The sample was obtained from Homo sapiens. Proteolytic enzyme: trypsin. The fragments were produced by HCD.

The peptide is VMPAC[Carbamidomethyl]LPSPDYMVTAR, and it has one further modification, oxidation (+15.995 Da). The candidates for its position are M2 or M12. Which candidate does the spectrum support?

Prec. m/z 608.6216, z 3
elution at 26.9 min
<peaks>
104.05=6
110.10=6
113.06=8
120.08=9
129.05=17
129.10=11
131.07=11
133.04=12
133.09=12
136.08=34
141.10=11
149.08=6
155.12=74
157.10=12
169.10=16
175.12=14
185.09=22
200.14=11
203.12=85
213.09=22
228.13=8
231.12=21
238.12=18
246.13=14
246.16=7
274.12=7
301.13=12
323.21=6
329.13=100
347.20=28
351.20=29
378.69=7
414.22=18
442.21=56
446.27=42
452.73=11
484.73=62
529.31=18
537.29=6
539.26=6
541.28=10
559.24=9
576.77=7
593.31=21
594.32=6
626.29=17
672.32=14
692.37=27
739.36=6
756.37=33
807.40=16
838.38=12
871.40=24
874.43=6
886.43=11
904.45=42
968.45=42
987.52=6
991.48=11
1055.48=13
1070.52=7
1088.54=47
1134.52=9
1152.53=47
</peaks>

It sits on M12: VMPAC[Carbamidomethyl]LPSPDYM[Oxidation]VTAR. M12, not M2, is consistent with y8²⁺ at 484.73, y8 at 968.45 and y10 at 1152.53.

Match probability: 99%
Matched peaks:
175.12 y1
246.16 y2
347.20 y3
446.27 y4
593.31 y5
756.37 y6
378.69 y6²⁺
871.40 y7
968.45 y8
484.73 y8²⁺
1055.48 y9
1152.53 y10
576.77 y10²⁺
231.12 b2
559.24 b5
672.32 b6
529.31 y5-CH4SO
692.37 y6-CH4SO
807.40 y7-CH4SO
904.45 y8-CH4SO
452.73 y8-CH4SO²⁺
991.48 y9-CH4SO
1088.54 y10-CH4SO
1134.52 y10-H2O
203.12 a2
329.13 internal-PAC[Carbamidomethyl]
442.21 internal-PAC[Carbamidomethyl]L
539.26 internal-PAC[Carbamidomethyl]LP
626.29 internal-PAC[Carbamidomethyl]LPS
104.05 immonium M
133.04 immonium C(cam)
136.08 immonium Y